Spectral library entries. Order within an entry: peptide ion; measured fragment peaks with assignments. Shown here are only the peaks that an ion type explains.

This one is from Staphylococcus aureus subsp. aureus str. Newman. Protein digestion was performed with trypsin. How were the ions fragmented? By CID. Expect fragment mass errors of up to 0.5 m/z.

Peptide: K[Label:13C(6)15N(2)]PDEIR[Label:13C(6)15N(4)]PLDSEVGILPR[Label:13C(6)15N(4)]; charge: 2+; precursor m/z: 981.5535
productMz=664.5 I=162 assignment=y6+
productMz=743.1 I=390 assignment=y13++
productMz=757.5 I=61 assignment=b6+
productMz=807.4 I=361 assignment=y14++
productMz=865.0 I=441 assignment=y15++
productMz=880.5 I=999 assignment=y8+
productMz=881.5 I=187 assignment=y8+ isotope
productMz=972.5 I=109 assignment=p-H2O++
productMz=995.6 I=35 assignment=y9+
productMz=1064.6 I=116 assignment=b9-H2O+
productMz=1082.7 I=586 assignment=b9+
productMz=1083.7 I=123 assignment=b9+ isotope
productMz=1205.7 I=319 assignment=y11+
productMz=1206.8 I=71 assignment=y11+ isotope
productMz=1280.8 I=38 assignment=b11-H2O+
productMz=1298.8 I=103 assignment=b11+
Posterior probability: 0.99

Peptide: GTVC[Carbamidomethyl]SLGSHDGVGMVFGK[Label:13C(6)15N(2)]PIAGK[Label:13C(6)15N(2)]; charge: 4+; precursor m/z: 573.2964
productMz=240.1 I=22 assignment=b3-H2O+
productMz=558.5 I=162 assignment=y17+++
productMz=561.0 I=49 assignment=y11++
productMz=618.2 I=24 assignment=b6+
productMz=625.2 I=233 assignment=y19+++
productMz=638.9 I=21 assignment=y13++
productMz=672.5 I=102 assignment=y20-H2O+++
productMz=678.6 I=999 assignment=y20+++
productMz=696.4 I=26 assignment=y14++
productMz=711.6 I=576 assignment=y21+++
productMz=837.3 I=25 assignment=y17++
Posterior probability: 0.99

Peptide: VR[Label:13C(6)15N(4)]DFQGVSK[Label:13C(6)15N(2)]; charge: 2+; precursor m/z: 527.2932
productMz=224.1 I=104 assignment=y2-H2O+
productMz=242.1 I=295 assignment=y2+
productMz=249.2 I=49 assignment=b2-NH3+
productMz=266.2 I=33 assignment=b2+
productMz=341.3 I=38 assignment=y3+
productMz=380.3 I=31 assignment=y4-H2O+
productMz=381.2 I=125 assignment=b3+
productMz=398.3 I=115 assignment=y4+
productMz=518.3 I=876 assignment=p-H2O++
productMz=655.4 I=38 assignment=y6-H2O+
productMz=656.4 I=244 assignment=b5+
productMz=657.4 I=39 assignment=b5+ isotope
productMz=673.4 I=174 assignment=y6+
productMz=696.3 I=27 assignment=b6-NH3+
productMz=713.4 I=234 assignment=b6+
productMz=714.3 I=59 assignment=b6+ isotope
productMz=770.5 I=32 assignment=y7-H2O+
productMz=784.5 I=251 assignment=a7+
productMz=788.6 I=125 assignment=y7+
productMz=789.4 I=30 assignment=y7+ isotope
productMz=794.5 I=24 assignment=b7-H2O+
productMz=812.5 I=999 assignment=b7+
productMz=813.5 I=200 assignment=b7+ isotope
productMz=871.5 I=41 assignment=a8+
productMz=881.5 I=108 assignment=b8-H2O+
productMz=899.5 I=339 assignment=b8+
productMz=900.5 I=78 assignment=b8+ isotope
Posterior probability: 0.99

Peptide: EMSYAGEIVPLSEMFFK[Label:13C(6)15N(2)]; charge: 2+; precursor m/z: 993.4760
productMz=564.1 I=111 assignment=b5-H2O+
productMz=621.3 I=59 assignment=b6-H2O+
productMz=750.4 I=174 assignment=b7-H2O+
productMz=751.4 I=42 assignment=b7-H2O+ isotope
productMz=768.4 I=64 assignment=b7+
productMz=769.5 I=38 assignment=b7+ isotope
productMz=796.5 I=82 assignment=y6+
productMz=797.5 I=34 assignment=y6+ isotope
productMz=863.5 I=188 assignment=b8-H2O+ or y15++
productMz=881.4 I=171 assignment=b8+
productMz=882.5 I=57 assignment=b8+ isotope
productMz=909.6 I=28 assignment=y7+
productMz=962.6 I=220 assignment=b9-H2O+
productMz=963.6 I=100 assignment=b9-H2O+ isotope
productMz=980.5 I=177 assignment=b9+
productMz=981.6 I=86 assignment=b9+ isotope
productMz=1006.5 I=999 assignment=y8+
productMz=1007.6 I=536 assignment=y8+ isotope
productMz=1105.6 I=594 assignment=y9+
productMz=1106.7 I=376 assignment=y9+ isotope
productMz=1190.6 I=28 assignment=b11+
productMz=1218.7 I=293 assignment=y10+
productMz=1219.8 I=226 assignment=y10+ isotope
productMz=1347.8 I=65 assignment=y11+
productMz=1348.9 I=57 assignment=y11+ isotope
productMz=1404.8 I=270 assignment=y12+
productMz=1405.9 I=218 assignment=y12+ isotope
productMz=1475.9 I=81 assignment=y13+
productMz=1476.9 I=84 assignment=y13+ isotope
productMz=1684.8 I=31 assignment=b15+
productMz=1685.9 I=28 assignment=b15+ isotope
Posterior probability: 0.99

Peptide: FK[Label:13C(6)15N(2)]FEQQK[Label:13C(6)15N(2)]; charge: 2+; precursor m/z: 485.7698
productMz=283.2 I=24 assignment=y2+
productMz=284.2 I=156 assignment=b2+
productMz=393.3 I=37 assignment=y3-H2O+
productMz=403.3 I=20 assignment=a3+
productMz=411.4 I=62 assignment=y3+
productMz=412.2 I=144 assignment=y6++
productMz=431.2 I=106 assignment=b3+
productMz=476.4 I=356 assignment=p-H2O++
productMz=522.3 I=22 assignment=y4-H2O+
productMz=540.3 I=93 assignment=y4+
productMz=560.3 I=37 assignment=b4+
productMz=687.4 I=999 assignment=y5+
productMz=688.4 I=72 assignment=b5+
productMz=816.5 I=39 assignment=b6+
productMz=817.5 I=13 assignment=b6+ isotope
Posterior probability: 0.99

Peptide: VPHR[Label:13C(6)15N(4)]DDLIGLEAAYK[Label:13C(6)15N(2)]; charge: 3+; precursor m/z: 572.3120
productMz=460.4 I=72 assignment=y4+
productMz=478.8 I=292 assignment=b8++
productMz=493.4 I=67 assignment=y9++
productMz=507.0 I=728 assignment=y13+++ or b9++
productMz=539.3 I=757 assignment=y14+++
productMz=589.5 I=90 assignment=y5+
productMz=702.3 I=120 assignment=y6+
productMz=759.7 I=999 assignment=y7+ or y13++
productMz=808.6 I=207 assignment=y14++
productMz=843.6 I=139 assignment=b7+
productMz=872.7 I=96 assignment=y8+
Posterior probability: 0.99